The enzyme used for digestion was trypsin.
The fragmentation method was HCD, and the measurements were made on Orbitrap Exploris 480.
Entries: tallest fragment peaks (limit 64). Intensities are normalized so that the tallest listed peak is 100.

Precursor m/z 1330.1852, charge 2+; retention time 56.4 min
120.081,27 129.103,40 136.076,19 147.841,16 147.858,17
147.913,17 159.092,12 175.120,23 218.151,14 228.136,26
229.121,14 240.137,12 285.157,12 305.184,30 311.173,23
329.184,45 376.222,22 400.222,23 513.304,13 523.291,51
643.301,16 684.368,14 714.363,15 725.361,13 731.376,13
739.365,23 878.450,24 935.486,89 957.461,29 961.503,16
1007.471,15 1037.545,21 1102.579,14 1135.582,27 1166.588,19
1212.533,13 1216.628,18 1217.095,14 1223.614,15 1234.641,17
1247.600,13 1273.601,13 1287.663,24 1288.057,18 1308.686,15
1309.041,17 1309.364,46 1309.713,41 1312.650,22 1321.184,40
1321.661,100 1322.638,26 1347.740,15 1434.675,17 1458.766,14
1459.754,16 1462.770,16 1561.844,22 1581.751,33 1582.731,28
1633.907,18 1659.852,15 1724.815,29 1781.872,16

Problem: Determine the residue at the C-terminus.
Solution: R (arginine).

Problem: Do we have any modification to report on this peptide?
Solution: No.

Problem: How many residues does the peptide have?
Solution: It has 23 residues.

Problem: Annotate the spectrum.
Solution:
m/z 1321.661: parent-NH3²⁺
m/z 1321.184: parent-H2O²⁺
m/z 120.081: F immonium
m/z 1135.582: y9
m/z 878.450: y7
m/z 175.120: y1
m/z 1561.844: y13
m/z 1312.650: b12
m/z 1037.545: y18²⁺
m/z 1166.588: y20²⁺
m/z 1216.628: y10-H2O
m/z 1234.641: y10
m/z 1462.770: y12
m/z 643.301: b6
m/z 1347.740: y11
m/z 714.363: y6-NH3
m/z 1007.471: y8
m/z 229.121: b2
m/z 731.376: y6
m/z 285.157: int. GVQ

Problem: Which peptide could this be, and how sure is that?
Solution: EVVEEGVQDIVDLVKEFEEINAR (prob. 98%)

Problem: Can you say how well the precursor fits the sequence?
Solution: +6.4 ppm, based on a calculated m/z of 1330.1767.

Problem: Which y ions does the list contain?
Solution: y1, y6, y7, y8, y9, y10, y11, y12, y13, y18 and y20.